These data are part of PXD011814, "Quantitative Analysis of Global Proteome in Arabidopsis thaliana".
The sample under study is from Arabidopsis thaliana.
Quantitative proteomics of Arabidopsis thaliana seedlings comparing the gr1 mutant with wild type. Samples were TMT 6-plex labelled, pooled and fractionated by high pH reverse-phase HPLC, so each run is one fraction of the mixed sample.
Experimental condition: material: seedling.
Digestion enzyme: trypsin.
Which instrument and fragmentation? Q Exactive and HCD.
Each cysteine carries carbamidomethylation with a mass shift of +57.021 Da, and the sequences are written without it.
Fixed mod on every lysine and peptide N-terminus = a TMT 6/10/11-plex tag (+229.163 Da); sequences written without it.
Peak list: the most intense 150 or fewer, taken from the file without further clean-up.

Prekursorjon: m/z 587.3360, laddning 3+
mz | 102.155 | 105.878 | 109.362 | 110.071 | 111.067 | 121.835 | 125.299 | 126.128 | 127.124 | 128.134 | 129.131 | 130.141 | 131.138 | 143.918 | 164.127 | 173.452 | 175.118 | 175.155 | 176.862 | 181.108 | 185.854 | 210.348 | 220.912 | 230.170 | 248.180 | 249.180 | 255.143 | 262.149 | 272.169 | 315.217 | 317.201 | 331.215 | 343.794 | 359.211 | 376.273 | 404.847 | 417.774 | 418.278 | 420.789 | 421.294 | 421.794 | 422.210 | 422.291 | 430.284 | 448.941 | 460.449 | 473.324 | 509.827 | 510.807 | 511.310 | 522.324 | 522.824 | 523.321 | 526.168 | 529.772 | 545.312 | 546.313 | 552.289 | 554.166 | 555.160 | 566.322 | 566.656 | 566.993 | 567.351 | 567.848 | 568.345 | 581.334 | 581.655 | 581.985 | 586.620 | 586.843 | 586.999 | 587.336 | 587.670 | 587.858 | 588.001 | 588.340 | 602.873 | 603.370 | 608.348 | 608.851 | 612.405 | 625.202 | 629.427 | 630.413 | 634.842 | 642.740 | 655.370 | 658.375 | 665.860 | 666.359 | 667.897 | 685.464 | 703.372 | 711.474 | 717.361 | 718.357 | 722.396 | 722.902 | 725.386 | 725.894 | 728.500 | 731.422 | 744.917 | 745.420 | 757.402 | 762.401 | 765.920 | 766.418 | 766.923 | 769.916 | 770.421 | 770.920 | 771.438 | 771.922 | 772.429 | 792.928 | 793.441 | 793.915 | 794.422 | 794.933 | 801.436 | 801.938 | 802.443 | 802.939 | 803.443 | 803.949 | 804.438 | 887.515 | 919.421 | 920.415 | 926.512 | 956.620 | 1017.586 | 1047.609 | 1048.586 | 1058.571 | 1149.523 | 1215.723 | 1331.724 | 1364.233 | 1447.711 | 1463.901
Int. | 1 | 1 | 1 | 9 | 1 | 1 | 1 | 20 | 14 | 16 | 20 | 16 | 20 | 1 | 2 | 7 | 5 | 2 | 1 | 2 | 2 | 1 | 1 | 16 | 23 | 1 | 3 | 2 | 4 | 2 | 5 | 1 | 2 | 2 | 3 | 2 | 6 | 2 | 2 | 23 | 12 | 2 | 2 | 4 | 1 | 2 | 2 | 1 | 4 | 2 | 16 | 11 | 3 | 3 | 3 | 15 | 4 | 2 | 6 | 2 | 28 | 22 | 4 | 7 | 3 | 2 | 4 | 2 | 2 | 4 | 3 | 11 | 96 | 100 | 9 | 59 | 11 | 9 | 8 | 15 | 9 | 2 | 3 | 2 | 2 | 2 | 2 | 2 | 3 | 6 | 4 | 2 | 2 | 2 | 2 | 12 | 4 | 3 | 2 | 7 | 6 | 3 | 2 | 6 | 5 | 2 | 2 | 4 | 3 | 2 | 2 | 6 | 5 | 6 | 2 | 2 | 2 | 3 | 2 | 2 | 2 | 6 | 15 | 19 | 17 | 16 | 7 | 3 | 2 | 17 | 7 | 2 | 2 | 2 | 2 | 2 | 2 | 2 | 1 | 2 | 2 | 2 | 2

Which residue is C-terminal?
Arginine (R)

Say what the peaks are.
ion	m/z
y1 +R	175.118
y2 +P	272.169
y3 +K	629.427
y3^2	315.217
y4 +V	728.500
y5^2 +I	421.294
y6 +D	956.620
y7^2 +S	522.324
y9^2 +GD	608.348
y10^2 +N[+0.9840]	665.860
y11^2 +L	722.396
b1 +S	317.201
b2 +L	430.284
b3 +N[+0.9840]	545.312
b5 +GD	717.361
b7 +SD	919.421
b10^2 +IVK	744.917
b11^2 +P	793.441
y2-17	255.143
y3-17	612.405
y4-17	711.474
p-18^3	581.334
p-17^3	581.655
p^3	587.336
tag ion	230.170
reporter	126.128
reporter	127.124
reporter	128.134
reporter	129.131
reporter	130.141
reporter	131.138
y5^2 M+1	421.794
y7^2 M+1	522.824
y7^2 M+2	523.321
b3 M+1	546.313
p-17^3 M+1	581.985
p^3 M+1	587.670
p^3 M+2	588.001
p^3 M+3	588.340
y9^2 M+1	608.851
y10^2 M+1	666.359
y11^2 M+1	722.902
b10^2 M+1	745.420

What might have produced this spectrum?
SLN[+0.9840]GDSDIVKPR
Confidence: very strong, 99%

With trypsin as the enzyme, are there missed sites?
None present.

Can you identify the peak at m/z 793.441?
The signal at m/z 793.441 corresponds to b11^2, namely the first 11 residues (SLNGDSDIVKP), charge 2+.

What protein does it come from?
GDP-mannose 4,6 dehydratase 1 (GMD1, Q9SNY3), residues 5 to 16; the same sequence is also encoded elsewhere (other genes: 2).